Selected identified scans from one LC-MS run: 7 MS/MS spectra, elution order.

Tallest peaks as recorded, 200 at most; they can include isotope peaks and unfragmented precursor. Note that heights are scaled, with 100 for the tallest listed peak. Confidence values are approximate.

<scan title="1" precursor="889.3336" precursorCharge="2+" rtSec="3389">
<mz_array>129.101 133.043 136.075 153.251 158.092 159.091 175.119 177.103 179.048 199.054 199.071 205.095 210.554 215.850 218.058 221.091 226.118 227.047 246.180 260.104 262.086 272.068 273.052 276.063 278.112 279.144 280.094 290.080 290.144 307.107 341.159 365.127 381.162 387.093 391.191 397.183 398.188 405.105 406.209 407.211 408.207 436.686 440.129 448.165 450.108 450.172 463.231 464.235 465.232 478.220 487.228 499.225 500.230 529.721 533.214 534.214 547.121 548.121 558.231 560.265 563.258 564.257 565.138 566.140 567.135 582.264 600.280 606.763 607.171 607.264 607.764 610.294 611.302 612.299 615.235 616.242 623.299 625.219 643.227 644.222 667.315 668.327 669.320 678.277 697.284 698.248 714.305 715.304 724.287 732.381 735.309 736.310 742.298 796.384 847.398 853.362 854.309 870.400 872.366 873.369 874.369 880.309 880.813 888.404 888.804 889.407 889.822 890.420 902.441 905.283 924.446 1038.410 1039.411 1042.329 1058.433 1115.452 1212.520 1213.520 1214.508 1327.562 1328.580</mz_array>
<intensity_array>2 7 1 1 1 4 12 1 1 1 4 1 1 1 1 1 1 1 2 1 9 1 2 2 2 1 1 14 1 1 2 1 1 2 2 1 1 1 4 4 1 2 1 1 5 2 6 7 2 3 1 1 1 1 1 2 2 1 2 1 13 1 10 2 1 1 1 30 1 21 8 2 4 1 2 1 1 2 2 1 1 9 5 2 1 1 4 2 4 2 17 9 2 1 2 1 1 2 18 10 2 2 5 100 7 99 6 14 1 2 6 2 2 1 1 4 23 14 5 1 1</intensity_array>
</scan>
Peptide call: C(+57.02)EC(+57.02)DPGWHGDLC(+57.02)DR as its M+1 isotope
Confidence: very high
Interpreted peaks: 133.043 a1, 158.092 y1-NH3, 159.091 imm W, 175.119 y1, 262.086 a2, 272.068 b2-H2O, 276.063 int(C(+57.02)D), 290.080 b2, 290.144 y2, 341.159 int(PGW), 381.162 int(GWH), 387.093 int(EC(+57.02)D-H2O), 405.105 int(EC(+57.02)D), 436.686 y7++, 450.108 b3, 450.172 y3, 478.220 int(PGWH), 529.721 y8++, 547.121 b4-H2O, 548.121 b4-H2O iso1, 558.231 y9++, 563.258 y4, 564.257 y4 iso1, 565.138 b4, 566.140 b4 iso1, 606.763 y10++, 607.264 y10++ iso1, 607.764 y10++ iso2, 678.277 y5, 735.309 y6, 736.310 y6 iso1, 872.366 y7, 873.369 y7 iso1, 874.369 y7 iso2, 880.309 prec-NH3++, 880.813 prec-NH3++ iso1, 905.283 b7, 1042.329 b8, 1058.433 y8, 1115.452 y9, 1212.520 y10, 1213.520 y10 iso1, 1327.562 y11

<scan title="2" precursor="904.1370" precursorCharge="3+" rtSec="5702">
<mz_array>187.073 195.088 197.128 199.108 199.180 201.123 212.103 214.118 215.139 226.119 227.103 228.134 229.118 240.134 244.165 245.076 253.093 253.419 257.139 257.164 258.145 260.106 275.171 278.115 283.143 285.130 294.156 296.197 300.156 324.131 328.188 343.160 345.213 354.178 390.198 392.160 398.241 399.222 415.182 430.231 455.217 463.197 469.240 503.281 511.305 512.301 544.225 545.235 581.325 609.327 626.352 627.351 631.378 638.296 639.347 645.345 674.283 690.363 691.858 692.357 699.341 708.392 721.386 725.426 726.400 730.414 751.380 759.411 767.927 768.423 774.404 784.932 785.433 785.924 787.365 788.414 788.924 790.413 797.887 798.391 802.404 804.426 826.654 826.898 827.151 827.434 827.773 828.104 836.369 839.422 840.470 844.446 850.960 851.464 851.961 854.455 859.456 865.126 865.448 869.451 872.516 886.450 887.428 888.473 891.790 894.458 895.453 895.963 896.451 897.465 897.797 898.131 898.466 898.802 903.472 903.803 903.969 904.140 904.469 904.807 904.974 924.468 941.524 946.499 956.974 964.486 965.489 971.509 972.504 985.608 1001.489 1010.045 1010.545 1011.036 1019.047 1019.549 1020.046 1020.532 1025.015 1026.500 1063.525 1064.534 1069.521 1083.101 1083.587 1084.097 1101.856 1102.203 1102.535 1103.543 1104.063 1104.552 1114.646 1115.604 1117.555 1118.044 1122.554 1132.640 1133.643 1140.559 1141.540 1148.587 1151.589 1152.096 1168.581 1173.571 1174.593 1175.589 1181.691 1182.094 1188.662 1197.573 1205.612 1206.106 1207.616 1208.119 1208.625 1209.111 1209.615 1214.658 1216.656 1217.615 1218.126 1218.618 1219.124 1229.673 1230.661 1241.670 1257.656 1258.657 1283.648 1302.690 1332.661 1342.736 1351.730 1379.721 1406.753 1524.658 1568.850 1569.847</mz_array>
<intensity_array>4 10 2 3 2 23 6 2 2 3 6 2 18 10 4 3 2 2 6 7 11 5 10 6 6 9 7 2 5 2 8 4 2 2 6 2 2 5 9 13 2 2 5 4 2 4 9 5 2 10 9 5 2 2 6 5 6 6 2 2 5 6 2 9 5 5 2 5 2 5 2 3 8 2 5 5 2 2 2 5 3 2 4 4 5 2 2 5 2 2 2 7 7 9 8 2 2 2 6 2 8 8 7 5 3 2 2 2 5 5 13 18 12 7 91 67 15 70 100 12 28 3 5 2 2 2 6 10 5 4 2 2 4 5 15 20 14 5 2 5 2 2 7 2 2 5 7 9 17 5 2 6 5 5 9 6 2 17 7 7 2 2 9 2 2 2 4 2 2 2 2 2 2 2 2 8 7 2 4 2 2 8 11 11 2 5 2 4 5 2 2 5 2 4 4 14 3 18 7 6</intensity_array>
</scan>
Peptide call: DLADEKPENKPEIDELLQKLDQK as its M+2 isotope
Confidence: very high
Interpreted peaks: 201.123 a2, 229.118 b2, 258.145 y2-NH3, 275.171 y2, 300.156 b3, 390.198 y3, 415.182 b4, 469.240 int(KPEN), 503.281 y4, 544.225 b5, 631.378 y5, 784.932 y13++, 785.433 y13++ iso1, 797.887 b14++, 798.391 b14++ iso1, 827.434 y21+++, 827.773 y21+++ iso1, 828.104 y21+++ iso2, 840.470 y14-NH3++, 865.126 y22+++, 872.516 y7, 897.797 prec-NH3+++, 898.131 prec-NH3+++ iso1, 898.466 prec-NH3+++ iso2, 898.802 prec-NH3+++ iso3, 903.472 prec+++, 903.803 prec+++ iso1, 904.140 prec+++ iso2, 904.469 prec+++ iso3, 985.608 y8, 1010.045 y17-H2O++, 1010.545 y17-H2O++ iso1, 1019.047 y17++, 1019.549 y17++ iso1, 1020.046 y17++ iso2, 1083.101 y18++, 1114.646 y9, 1140.559 b10, 1151.589 b20-NH3++, 1152.096 b20-NH3++ iso1, 1217.615 b21++, 1218.126 b21++ iso1, 1218.618 b21++ iso2, 1219.124 b21++ iso3, 1229.673 y10, 1568.850 y13, 1569.847 y13 iso1

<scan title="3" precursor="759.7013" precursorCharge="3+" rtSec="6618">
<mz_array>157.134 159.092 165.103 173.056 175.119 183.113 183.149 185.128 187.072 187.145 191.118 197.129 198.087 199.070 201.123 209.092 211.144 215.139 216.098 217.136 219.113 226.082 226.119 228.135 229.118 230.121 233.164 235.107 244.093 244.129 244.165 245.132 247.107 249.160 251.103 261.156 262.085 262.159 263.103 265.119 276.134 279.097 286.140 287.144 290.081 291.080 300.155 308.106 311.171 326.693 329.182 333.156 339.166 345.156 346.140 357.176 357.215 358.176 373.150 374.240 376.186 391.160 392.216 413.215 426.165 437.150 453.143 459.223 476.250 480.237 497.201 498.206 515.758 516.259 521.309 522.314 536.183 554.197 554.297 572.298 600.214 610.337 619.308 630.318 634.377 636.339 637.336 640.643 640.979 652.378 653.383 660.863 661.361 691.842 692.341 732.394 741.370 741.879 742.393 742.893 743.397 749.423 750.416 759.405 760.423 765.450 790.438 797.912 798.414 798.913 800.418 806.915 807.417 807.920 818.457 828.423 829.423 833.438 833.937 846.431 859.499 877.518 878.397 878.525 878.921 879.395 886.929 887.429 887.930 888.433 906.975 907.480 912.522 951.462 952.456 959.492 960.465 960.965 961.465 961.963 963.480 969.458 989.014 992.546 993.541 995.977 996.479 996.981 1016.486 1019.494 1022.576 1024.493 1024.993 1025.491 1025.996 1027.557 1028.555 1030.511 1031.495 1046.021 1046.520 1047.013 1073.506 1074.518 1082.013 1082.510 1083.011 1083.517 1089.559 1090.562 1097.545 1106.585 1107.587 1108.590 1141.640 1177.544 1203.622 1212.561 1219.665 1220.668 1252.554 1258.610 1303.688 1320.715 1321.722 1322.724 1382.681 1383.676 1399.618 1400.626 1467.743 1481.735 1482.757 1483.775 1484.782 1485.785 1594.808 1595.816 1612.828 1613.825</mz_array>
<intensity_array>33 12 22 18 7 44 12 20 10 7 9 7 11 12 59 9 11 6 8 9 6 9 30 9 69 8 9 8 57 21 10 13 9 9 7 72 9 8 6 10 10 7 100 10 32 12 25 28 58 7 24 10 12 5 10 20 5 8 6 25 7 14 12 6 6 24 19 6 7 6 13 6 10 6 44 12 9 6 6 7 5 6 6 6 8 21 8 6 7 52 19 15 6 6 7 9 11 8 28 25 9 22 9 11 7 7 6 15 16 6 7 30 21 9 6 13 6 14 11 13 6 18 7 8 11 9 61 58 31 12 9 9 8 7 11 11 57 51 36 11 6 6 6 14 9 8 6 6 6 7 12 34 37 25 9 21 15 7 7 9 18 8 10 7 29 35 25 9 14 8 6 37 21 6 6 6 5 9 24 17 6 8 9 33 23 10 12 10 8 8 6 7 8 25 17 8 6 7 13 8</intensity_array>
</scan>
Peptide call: LDGAFC(+57.02)EYTLNDKLDFLNK as its M+1 isotope
Confidence: very high
Interpreted peaks: 173.056 int(DG), 187.145 int(TL-CO), 191.118 int(AF-CO), 197.129 int(TL-H2O), 201.123 a2, 215.139 int(TL), 219.113 int(AF), 228.135 int(LN), 229.118 b2, 230.121 b2 iso1, 235.107 int(DF-CO), 244.093 int(DGA), 244.129 y2-NH3, 247.107 int(YT-H2O), 261.156 y2, 262.085 int(C(+57.02)E-CO), 262.159 y2 iso1, 263.103 int(DF), 265.119 int(YT), 276.134 int(GAF), 286.140 b3, 287.144 b3 iso1, 290.081 int(C(+57.02)E), 308.106 int(FC(+57.02)), 329.182 a4, 339.166 b4-H2O, 357.176 b4, 357.215 y3-NH3, 358.176 b4 iso1, 374.240 y3, 376.186 int(LDF), 391.160 int(DGAF), 437.150 int(FC(+57.02)E), 453.143 int(C(+57.02)EY), 521.309 y4, 522.314 y4 iso1, 600.214 int(FC(+57.02)EY), 610.337 y10++, 619.308 y5-NH3, 636.339 y5, 660.863 y11++, 661.361 y11++ iso1, 732.394 y6-NH3, 742.393 y12++, 742.893 y12++ iso1, 743.397 y12++ iso2, 749.423 y6, 797.912 y13-H2O++, 798.414 y13-H2O++ iso1, 798.913 y13-H2O++ iso2, 806.915 y13++, 807.417 y13++ iso1, 807.920 y13++ iso2, 859.499 y7-H2O, 877.518 y7, 878.397 b15++, 878.525 y7 iso1, 886.929 y14++, 887.429 y14++ iso1, 887.930 y14++ iso2, 888.433 y14++ iso3, 951.462 y15-H2O++, 960.465 y15++, 960.965 y15++ iso1, 961.465 y15++ iso2, 961.963 y15++ iso3, 992.546 y8, 993.541 y8 iso1, 995.977 y16++, 996.479 y16++ iso1, 996.981 y16++ iso2, 1024.493 y17++, 1024.993 y17++ iso1, 1025.491 y17++ iso2, 1025.996 y17++ iso3, 1073.506 y18-NH3++, 1082.013 y18++, 1082.510 y18++ iso1, 1083.011 y18++ iso2, 1083.517 y18++ iso3, 1089.559 y9-NH3, 1090.562 y9-NH3 iso1, 1106.585 y9, 1107.587 y9 iso1, 1108.590 y9 iso2, 1219.665 y10, 1220.668 y10 iso1, 1303.688 y11-NH3, 1320.715 y11, 1321.722 y11 iso1, 1322.724 y11 iso2, 1483.775 y12, 1484.782 y12 iso1, 1485.785 y12 iso2, 1594.808 y13-H2O, 1595.816 y13-H2O iso1, 1612.828 y13, 1613.825 y13 iso1

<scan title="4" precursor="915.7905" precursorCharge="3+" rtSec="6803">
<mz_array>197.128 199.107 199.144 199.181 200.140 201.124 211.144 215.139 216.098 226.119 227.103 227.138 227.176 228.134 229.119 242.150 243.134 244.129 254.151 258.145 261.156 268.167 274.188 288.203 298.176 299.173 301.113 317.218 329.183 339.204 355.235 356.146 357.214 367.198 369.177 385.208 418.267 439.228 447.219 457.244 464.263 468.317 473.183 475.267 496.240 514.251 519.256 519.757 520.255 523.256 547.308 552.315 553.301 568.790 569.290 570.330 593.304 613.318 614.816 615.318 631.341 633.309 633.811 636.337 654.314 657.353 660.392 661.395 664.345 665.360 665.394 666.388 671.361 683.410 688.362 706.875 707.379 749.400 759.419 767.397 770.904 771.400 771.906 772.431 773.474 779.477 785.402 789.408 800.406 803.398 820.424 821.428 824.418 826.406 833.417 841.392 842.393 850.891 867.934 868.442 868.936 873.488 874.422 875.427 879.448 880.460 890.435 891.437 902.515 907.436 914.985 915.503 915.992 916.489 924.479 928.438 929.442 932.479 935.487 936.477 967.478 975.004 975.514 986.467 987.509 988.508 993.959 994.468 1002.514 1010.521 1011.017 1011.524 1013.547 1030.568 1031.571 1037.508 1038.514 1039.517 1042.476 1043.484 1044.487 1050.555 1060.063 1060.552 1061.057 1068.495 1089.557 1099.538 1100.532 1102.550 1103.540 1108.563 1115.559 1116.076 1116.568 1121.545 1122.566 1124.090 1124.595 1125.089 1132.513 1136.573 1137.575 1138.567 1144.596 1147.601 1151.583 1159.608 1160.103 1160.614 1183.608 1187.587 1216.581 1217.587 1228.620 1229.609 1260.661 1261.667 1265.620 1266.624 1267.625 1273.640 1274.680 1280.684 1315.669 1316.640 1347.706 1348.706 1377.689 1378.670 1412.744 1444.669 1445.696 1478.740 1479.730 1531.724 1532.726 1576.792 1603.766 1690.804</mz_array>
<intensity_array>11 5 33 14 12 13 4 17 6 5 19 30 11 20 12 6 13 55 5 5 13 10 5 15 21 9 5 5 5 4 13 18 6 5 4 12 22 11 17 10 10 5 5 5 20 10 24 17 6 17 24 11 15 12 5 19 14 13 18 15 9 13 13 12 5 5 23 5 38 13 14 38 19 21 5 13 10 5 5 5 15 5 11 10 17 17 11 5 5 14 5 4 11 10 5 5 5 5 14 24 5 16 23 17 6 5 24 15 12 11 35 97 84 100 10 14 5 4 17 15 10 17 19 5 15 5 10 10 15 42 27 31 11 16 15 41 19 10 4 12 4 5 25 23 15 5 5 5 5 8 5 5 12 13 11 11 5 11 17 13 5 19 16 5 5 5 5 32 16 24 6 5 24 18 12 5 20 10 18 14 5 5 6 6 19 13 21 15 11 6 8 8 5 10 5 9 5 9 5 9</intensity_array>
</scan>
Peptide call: AAIHAEAPEFVEMSTEQEILETGIK as its M+2 isotope
Confidence: very high
Interpreted peaks: 201.124 y4-NH3++, 317.218 y3, 369.177 int(AEAP), 418.267 y4, 464.263 b5, 519.256 b10++, 519.757 b10++ iso1, 520.255 b10++ iso2, 547.308 y5, 568.790 b11++, 569.290 b11++ iso1, 593.304 b6, 633.309 b12++, 633.811 b12++ iso1, 660.392 y6, 661.395 y6 iso1, 664.345 b7, 665.360 y12-H2O++, 773.474 y7, 890.435 b9, 891.437 y24+++, 902.515 y8, 1013.547 y9-NH3, 1030.568 y9, 1031.571 y9 iso1, 1037.508 b10, 1038.514 b10 iso1, 1039.517 b10 iso2, 1042.476 b19++, 1136.573 b11, 1137.575 b11 iso1, 1159.608 y10, 1160.614 y10 iso1, 1260.661 y11, 1261.667 y11 iso1, 1265.620 b12, 1266.624 b12 iso1, 1267.625 b12 iso2, 1347.706 y12, 1348.706 y12 iso1, 1378.670 b13-H2O, 1478.740 y13

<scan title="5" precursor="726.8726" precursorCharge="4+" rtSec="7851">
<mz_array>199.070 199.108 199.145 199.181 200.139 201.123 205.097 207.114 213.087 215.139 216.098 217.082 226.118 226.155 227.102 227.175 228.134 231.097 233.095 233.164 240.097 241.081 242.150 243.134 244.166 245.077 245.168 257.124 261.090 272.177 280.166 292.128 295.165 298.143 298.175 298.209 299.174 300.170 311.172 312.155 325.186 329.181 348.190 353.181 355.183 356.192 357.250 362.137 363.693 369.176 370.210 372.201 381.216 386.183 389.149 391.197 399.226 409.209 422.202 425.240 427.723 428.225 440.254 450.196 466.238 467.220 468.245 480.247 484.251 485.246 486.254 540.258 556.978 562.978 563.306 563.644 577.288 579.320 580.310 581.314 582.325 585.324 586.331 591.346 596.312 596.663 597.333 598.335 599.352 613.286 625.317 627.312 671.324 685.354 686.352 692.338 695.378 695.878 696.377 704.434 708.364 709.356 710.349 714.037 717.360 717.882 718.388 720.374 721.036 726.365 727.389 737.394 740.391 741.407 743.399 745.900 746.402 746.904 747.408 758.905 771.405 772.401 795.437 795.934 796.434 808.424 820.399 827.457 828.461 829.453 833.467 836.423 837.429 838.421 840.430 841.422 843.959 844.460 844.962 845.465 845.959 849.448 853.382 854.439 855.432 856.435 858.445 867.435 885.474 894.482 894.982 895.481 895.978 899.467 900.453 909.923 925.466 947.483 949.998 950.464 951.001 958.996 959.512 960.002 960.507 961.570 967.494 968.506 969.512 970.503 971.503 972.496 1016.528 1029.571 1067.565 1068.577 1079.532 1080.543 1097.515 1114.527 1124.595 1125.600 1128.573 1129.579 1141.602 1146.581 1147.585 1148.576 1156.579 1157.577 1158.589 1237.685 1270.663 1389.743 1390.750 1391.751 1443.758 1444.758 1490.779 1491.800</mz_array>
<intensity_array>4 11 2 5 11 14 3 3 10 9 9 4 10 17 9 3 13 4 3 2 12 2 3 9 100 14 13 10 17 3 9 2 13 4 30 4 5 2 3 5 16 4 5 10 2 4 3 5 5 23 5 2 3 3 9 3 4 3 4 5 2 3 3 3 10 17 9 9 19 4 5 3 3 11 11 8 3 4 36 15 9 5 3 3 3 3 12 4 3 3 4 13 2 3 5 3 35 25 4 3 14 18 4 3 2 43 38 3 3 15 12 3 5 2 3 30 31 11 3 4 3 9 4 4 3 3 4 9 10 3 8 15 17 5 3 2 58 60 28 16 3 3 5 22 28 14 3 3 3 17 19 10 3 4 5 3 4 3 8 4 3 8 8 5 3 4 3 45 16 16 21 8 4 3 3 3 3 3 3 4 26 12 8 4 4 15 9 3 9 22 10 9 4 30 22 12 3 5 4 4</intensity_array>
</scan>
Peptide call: QGALNLEQMETPVTPEAMKELFSIPK as its M+3 isotope
Confidence: very high
Interpreted peaks: 199.108 int(TP), 200.139 int(LN-CO), 201.123 int(VT), 213.087 int(ET-H2O), 215.139 int(LE-CO), 226.155 y2-H2O, 227.102 int(PE), 228.134 int(LN), 231.097 int(ET), 233.095 int(ME-CO), 240.097 b3-NH3, 242.150 int(GAL), 243.134 int(LE), 244.166 y2, 245.168 y2 iso1, 257.124 b3, 261.090 int(ME), 280.166 int(TPV-H2O), 298.175 int(TPV), 299.174 int(ALN), 348.190 int(LFS), 353.181 b4-NH3, 356.192 int(GALN), 357.250 y3, 362.137 int(MET), 370.210 b4, 389.149 int(EQM), 399.226 int(TPVT), 466.238 b5-H2O, 467.220 b5-NH3, 484.251 b5, 562.978 y15+++, 579.320 b6-H2O, 580.310 b6-NH3, 581.314 b6-NH3 iso1, 591.346 y5, 596.663 y16+++, 597.333 b6, 598.335 b6 iso1, 695.378 y12++, 695.878 y12++ iso1, 696.377 y12++ iso2, 704.434 y6, 708.364 b7-H2O, 709.356 b7-NH3, 737.394 y13-NH3++, 745.900 y13++, 746.402 y13++ iso1, 746.904 y13++ iso2, 747.408 y13++ iso3, 795.437 y14++, 795.934 y14++ iso1, 796.434 y14++ iso2, 833.467 y7, 836.423 b8-H2O, 837.429 b8-H2O iso1, 843.959 y15++, 844.460 y15++ iso1, 844.962 y15++ iso2, 845.465 y15++ iso3, 854.439 b8, 885.474 y16-H2O++, 894.482 y16++, 894.982 y16++ iso1, 895.481 y16++ iso2, 895.978 y16++ iso3, 949.998 y17-H2O++, 958.996 y17++, 961.570 y8, 1079.532 y19-H2O++, 1114.527 b10, 1389.743 y12, 1390.750 y12 iso1, 1391.751 y12 iso2, 1490.779 y13

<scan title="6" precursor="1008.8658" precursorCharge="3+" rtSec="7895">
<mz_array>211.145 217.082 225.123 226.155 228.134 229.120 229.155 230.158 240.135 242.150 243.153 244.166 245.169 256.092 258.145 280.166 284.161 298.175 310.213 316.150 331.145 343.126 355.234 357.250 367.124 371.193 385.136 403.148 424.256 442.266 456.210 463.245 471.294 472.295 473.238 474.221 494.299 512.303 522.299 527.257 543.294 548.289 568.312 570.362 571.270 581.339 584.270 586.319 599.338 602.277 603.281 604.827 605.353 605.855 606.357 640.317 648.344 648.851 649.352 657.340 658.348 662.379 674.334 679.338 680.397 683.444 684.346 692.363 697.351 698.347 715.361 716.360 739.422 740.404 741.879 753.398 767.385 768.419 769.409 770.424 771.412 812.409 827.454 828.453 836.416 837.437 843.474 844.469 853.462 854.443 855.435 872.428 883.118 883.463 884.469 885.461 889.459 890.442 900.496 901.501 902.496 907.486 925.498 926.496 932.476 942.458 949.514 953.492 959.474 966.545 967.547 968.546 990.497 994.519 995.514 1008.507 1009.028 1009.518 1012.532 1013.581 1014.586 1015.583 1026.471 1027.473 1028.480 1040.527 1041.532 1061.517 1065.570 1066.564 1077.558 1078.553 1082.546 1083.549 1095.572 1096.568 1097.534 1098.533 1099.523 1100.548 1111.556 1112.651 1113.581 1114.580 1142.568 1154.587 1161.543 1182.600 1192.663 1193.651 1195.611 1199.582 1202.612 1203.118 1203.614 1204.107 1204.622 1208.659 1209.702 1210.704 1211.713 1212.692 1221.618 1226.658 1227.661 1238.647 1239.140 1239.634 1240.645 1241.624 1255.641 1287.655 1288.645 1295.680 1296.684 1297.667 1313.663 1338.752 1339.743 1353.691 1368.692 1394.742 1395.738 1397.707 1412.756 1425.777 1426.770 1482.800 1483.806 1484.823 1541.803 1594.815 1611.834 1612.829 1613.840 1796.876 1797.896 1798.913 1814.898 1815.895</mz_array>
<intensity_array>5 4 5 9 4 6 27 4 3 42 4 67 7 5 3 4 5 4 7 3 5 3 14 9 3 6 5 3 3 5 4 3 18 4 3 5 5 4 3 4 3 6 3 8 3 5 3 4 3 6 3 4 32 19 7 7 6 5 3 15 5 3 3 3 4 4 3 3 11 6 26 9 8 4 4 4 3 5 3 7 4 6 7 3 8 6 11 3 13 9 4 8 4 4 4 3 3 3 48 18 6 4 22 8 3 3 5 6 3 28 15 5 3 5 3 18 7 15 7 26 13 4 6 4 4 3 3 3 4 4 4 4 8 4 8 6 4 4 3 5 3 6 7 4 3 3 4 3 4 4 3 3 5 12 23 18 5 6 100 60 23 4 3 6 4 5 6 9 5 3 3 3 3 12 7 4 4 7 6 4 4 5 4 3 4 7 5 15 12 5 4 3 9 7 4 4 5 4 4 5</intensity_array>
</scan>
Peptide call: LQISGSEPISTLSVEGSEPVLGC(+57.02)LVNIPK as its M+1 isotope
Confidence: very high
Interpreted peaks: 211.145 int(PI), 217.082 int(SE), 225.123 b2-NH3, 226.155 y2-H2O, 228.134 int(NI), 229.120 int(VE), 240.135 int(ISG-H2O), 242.150 b2, 243.153 b2 iso1, 244.166 y2, 245.169 y2 iso1, 258.145 int(ISG), 280.166 int(PIS-H2O), 298.175 int(PIS), 310.213 int(PVL), 316.150 int(SVE), 331.145 int(LGC(+57.02)), 355.234 b3, 357.250 y3, 403.148 int(EGSE), 424.256 b4-H2O, 442.266 b4, 471.294 y4, 472.295 y4 iso1, 568.312 b6-H2O, 570.362 y5, 586.319 b6, 599.338 int(PISTLS), 605.353 y11++, 605.855 y11++ iso1, 606.357 y11++ iso2, 683.444 y6, 697.351 b7-H2O, 715.361 b7, 716.360 b7 iso1, 812.409 b8, 843.474 y7, 900.496 y8, 901.501 y8 iso1, 907.486 b9-H2O, 925.498 b9, 926.496 b9 iso1, 994.519 b10-H2O, 995.514 b10-H2O iso1, 1012.532 b10, 1013.581 y9, 1014.586 y9 iso1, 1015.583 y9 iso2, 1095.572 b11-H2O, 1096.568 b11-H2O iso1, 1112.651 y10, 1113.581 b11, 1114.580 b11 iso1, 1208.659 b12-H2O, 1209.702 y11, 1210.704 y11 iso1, 1211.713 y11 iso2, 1226.658 b12, 1227.661 b12 iso1, 1295.680 b13-H2O, 1296.684 b13-H2O iso1, 1338.752 y12, 1394.742 b14-H2O, 1395.738 b14-H2O iso1, 1412.756 b14, 1425.777 y13, 1426.770 y13 iso1, 1482.800 y14, 1483.806 y14 iso1, 1541.803 b15, 1594.815 y15-NH3, 1611.834 y15, 1612.829 y15 iso1, 1613.840 y15 iso2, 1796.876 b18-H2O, 1814.898 b18, 1815.895 b18 iso1

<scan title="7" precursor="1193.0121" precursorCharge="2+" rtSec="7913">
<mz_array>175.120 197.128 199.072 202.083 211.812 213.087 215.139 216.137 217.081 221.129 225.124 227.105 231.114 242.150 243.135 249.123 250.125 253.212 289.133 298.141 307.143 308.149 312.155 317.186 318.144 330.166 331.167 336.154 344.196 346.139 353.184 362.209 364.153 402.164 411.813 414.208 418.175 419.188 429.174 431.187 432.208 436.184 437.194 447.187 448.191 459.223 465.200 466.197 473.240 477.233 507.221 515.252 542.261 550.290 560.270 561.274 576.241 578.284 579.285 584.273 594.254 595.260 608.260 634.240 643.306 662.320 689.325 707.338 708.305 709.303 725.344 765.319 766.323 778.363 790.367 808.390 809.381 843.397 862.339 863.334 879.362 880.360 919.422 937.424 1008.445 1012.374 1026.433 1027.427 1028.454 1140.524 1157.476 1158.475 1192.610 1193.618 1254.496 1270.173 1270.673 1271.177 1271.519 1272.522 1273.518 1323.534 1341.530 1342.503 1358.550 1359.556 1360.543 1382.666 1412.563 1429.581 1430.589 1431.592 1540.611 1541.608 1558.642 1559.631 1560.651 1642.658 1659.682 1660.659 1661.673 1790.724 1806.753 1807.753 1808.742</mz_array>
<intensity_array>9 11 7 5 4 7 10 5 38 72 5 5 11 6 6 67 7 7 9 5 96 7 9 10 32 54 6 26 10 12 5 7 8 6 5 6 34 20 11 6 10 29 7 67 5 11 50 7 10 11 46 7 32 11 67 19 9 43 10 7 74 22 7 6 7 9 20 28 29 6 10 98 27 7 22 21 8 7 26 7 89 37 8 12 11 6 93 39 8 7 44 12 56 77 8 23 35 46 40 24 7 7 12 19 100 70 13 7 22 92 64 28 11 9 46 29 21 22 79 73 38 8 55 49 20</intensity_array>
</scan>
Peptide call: TFSELFTEASNMFNGNSAEC(+57.02)K as its M+1 isotope
Confidence: very high
Interpreted peaks: 199.072 int(SE-H2O), 202.083 int(SN), 215.139 int(EL-CO), 217.081 int(SE), 221.129 a2, 225.124 int(EL-H2O), 231.114 b2-H2O, 243.135 int(EL), 249.123 b2, 250.125 b2 iso1, 289.133 y2-H2O, 307.143 y2, 308.149 y2 iso1, 312.155 int(SEL-H2O), 318.144 b3-H2O, 330.166 int(SEL), 331.167 int(SEL) iso1, 336.154 b3, 344.196 int(LFT-H2O), 346.139 int(FSE-H2O), 362.209 int(LFT), 364.153 int(FSE), 402.164 int(EASN), 418.175 y3-H2O, 436.184 y3, 447.187 b4-H2O, 448.191 b4-H2O iso1, 465.200 b4, 477.233 int(FSEL), 507.221 y4, 550.290 a5, 560.270 b5-H2O, 561.274 b5-H2O iso1, 576.241 y5-H2O, 578.284 b5, 579.285 b5 iso1, 594.254 y5, 595.260 y5 iso1, 707.338 b6-H2O, 708.305 y6, 709.303 y6 iso1, 725.344 b6, 765.319 y7, 766.323 y7 iso1, 808.390 b7-H2O, 862.339 y8-NH3, 879.362 y8, 880.360 y8 iso1, 937.424 b8-H2O, 1026.433 y9, 1157.476 y10, 1158.475 y10 iso1, 1254.496 y11-NH3, 1271.519 y11, 1272.522 y11 iso1, 1273.518 y11 iso2, 1341.530 y12-NH3, 1358.550 y12, 1359.556 y12 iso1, 1412.563 y13-NH3, 1429.581 y13, 1430.589 y13 iso1, 1431.592 y13 iso2, 1540.611 y14-H2O, 1541.608 y14-H2O iso1, 1558.642 y14, 1642.658 y15-NH3, 1659.682 y15, 1806.753 y16, 1807.753 y16 iso1, 1808.742 y16 iso2

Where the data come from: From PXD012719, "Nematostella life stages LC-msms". In terms of species, the sample is from Nematostella vectensis. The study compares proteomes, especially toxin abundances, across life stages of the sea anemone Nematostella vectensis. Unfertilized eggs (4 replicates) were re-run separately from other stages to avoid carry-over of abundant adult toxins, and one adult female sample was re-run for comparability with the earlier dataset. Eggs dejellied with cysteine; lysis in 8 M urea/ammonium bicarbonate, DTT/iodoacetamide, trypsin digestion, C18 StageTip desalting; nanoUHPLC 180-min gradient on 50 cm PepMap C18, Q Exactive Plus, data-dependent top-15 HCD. Proteins were proteolysed with trypsin. The fragmentation method was HCD.